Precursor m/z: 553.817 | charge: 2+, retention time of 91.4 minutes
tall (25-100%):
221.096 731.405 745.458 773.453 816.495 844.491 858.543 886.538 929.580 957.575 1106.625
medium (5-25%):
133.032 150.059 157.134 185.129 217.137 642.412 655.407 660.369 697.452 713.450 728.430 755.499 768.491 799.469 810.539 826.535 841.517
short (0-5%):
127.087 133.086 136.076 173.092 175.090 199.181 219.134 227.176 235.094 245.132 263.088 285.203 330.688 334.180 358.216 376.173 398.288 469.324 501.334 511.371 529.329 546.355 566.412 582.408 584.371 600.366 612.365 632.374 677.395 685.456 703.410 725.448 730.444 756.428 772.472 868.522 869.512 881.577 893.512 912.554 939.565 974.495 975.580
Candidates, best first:
- RKLMMILAM	0.99
Formula: C48H91N13O10S3; Calculated mass: 1105.6174 Da; Matched intensity: 59%; Backbone bonds with an ion: 7 of 8; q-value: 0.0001; Protein match: Bax inhibitor 1 (TMBIM6, P55061); Residues: 219-227; Measured neutral mass: 1105.619 Da; Order taken from the database: R1-K2
Marked peaks:
ion	m/z
y1	150.059
y2	221.096
b2	285.203
b5 2+	330.688
y3	334.180
internal MIL	358.216
internal LMM	376.173
b3	398.288
a4	501.334
b4	529.329
a5	632.374
b5	660.369
a6	745.458
b6-NH3	756.428
b6	773.453
a7	858.543
b7-H2O	868.522
b7-NH3	869.512
b7	886.538
a8	929.580
b8-H2O	939.565
b8	957.575
prec	1106.625

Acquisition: Organism: Homo sapiens. Sample conditions: material: primary tumor tissue (colon); clinical group: colorectal adenocarcinoma; extract: HLA class I peptides (W6/32 immunoprecipitation). The workflow contained no protease digestion step. Mass spectrometer used: Orbitrap Ascend.